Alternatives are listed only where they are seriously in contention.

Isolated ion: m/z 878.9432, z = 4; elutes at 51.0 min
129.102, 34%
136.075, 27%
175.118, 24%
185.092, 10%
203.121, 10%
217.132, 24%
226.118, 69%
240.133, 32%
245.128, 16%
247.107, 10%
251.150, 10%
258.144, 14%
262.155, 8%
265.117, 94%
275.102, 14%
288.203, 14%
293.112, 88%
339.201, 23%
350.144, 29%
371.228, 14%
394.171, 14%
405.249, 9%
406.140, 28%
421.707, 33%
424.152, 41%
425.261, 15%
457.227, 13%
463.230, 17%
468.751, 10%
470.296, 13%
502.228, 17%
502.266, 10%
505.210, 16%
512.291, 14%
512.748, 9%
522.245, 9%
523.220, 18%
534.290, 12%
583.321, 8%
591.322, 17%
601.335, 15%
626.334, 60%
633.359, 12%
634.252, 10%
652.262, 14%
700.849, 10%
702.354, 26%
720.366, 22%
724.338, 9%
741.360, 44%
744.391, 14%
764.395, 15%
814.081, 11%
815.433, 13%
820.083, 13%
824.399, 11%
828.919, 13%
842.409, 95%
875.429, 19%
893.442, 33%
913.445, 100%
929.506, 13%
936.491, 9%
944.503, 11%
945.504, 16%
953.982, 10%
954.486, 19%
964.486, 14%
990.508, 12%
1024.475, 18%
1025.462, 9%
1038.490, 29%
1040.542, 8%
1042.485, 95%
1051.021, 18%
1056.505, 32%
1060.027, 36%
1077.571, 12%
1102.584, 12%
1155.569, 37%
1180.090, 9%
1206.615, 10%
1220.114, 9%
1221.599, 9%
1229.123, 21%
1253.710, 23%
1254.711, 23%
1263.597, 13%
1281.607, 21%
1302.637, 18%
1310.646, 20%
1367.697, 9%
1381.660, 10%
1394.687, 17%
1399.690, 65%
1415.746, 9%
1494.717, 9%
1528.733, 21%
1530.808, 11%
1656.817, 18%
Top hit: EYMVEKIYPQIPDHLKEPFLEATDNSHLR, 0.99
Formula: C159H242N40O48S
Intensity explained: 77%
Cleavages seen: 23 of 28
Annotated peaks: immonium Y = 136.08, y(1) = 175.12, internal PF-CO = 217.13, internal PQ = 226.12, internal EK-H2O = 240.13, internal PF = 245.13, internal HL = 251.15, internal EK = 258.14, a(2) = 265.12, b(2)-H2O = 275.10, y(2) = 288.20, b(2) = 293.11, internal PQI = 339.20, internal PDH = 350.14, internal EKI = 371.23, internal KIY = 405.25, b(3)-H2O = 406.14, y(7)^2+ = 421.71, b(3) = 424.15, y(3) = 425.26, y(8)^2+ = 457.23, internal IPDH = 463.23, internal VEKI = 470.30, internal IYPQ = 502.27, b(4)-H2O = 505.21, y(4) = 512.29, b(4) = 523.22, internal EKIY = 534.29, internal PDHLK = 591.32, y(5) = 626.33, b(5)-H2O = 634.25, b(5) = 652.26, internal PDHLKE = 720.37, y(6)-NH3 = 724.34, y(6) = 741.36, y(7)-H2O = 824.40, y(14)^2+ = 828.92, y(7) = 842.41, b(7)-H2O = 875.43, b(7) = 893.44, y(8) = 913.45, y(16)^2+ = 953.98, y(16)^2+ M+1 = 954.49, y(9)-H2O = 1024.48, y(9)-NH3 = 1025.46, b(8)-H2O = 1038.49, y(9) = 1042.49, y(18)-H2O^2+ = 1051.02, b(8) = 1056.51, y(18)^2+ = 1060.03, y(10) = 1155.57, y(21)-H2O^2+ = 1220.11, y(21)^2+ = 1229.12, b(10)-H2O = 1263.60, b(10) = 1281.61, y(11) = 1302.64, y(22)^2+ = 1310.65, b(11) = 1394.69, y(12) = 1399.69, y(13) = 1528.73, y(14) = 1656.82

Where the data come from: The sample comes from Homo sapiens. The sample: clinical group: histologically normal; time: fetal; material: testis; extract: basic reversed-phase peptide fractionation; method: basic reversed-phase fractionation, LTQ Orbitrap Elite; fraction: 28. The digestion used trypsin. Fragmentation mode: HCD.